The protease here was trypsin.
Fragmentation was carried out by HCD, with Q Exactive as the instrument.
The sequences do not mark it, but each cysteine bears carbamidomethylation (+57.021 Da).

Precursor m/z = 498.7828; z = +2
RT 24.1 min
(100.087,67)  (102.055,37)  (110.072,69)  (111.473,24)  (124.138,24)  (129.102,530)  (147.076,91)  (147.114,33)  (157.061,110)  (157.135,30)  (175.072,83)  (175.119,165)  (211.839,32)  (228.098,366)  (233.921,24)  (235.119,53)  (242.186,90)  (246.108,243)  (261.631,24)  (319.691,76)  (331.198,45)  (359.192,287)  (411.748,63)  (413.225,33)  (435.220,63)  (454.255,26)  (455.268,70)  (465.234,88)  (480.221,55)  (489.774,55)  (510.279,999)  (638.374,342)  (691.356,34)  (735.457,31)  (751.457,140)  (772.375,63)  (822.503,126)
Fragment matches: 510.28 = y4, 228.10 = b3-H2O, 638.37 = y5, 359.19 = b4, 246.11 = b3, 175.12 = y1, 751.46 = y6, 822.50 = y7, 157.06 = b2-H2O, 147.08 = a2, 242.19 = internal-LK, 175.07 = b2, 319.69 = y5²⁺, 455.27 = y8²⁺, 110.07 = immonium H, 411.75 = y7²⁺, 489.77 = p-H2O²⁺, 235.12 = internal-PH, 331.20 = a4, 413.23 = y3
Match: SSALKPHTR, almost certain, 99%
Formula: C42H73N15O13; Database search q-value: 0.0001; Neutral mass: 995.551 Da; Stretches of unproven order: H7-T8